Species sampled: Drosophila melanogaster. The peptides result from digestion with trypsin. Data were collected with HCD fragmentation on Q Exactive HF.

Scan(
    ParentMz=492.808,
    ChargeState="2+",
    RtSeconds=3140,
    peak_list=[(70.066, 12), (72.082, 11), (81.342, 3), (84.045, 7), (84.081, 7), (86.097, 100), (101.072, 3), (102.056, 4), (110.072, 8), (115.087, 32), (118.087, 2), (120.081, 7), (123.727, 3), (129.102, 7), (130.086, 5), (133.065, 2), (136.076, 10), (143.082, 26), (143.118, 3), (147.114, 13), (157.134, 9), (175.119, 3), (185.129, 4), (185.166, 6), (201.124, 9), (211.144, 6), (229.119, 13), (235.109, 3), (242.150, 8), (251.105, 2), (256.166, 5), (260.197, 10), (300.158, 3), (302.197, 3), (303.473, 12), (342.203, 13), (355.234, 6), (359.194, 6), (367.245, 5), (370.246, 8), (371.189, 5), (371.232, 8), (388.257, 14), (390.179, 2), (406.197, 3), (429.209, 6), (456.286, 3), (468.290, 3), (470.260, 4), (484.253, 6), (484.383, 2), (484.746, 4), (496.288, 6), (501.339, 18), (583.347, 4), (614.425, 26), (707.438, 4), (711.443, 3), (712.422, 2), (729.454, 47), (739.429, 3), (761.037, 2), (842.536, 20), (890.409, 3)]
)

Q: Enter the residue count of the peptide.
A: A total of 9 residues.

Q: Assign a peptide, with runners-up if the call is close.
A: AALDLIQLK (almost certain)

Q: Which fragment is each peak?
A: 147.114 = y1; 260.197 = y2; 388.257 = y3; 501.339 = y4; 614.425 = y5; 729.454 = y6; 842.536 = y7; 143.082 = b2; 256.166 = b3; 371.189 = b4; 129.102 = y1-H2O; 130.086 = y1-NH3; 370.246 = y3-H2O; 371.232 = y3-NH3; 711.443 = y6-H2O; 712.422 = y6-NH3; 115.087 = a2; 157.134 = internal AL-CO; 185.129 = internal AL; 201.124 = internal LD-CO; 229.119 = internal LD; 242.150 = internal IQ; 300.158 = internal ALD; 342.203 = internal LDL; 355.234 = internal LIQ; 470.260 = internal DLIQ; 84.045 = immonium Q-NH3; 84.081 = immonium K-NH3; 86.097 = immonium L/I; 101.072 = immonium Q

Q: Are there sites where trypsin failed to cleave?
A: No missed cleavages.

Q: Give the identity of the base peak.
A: m/z 86.097 = immonium L/I; the immonium ion of leucine or isoleucine.

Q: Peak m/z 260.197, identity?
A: The peak at m/z 260.197 is y2: the last 2 residues (LK), charge 1+.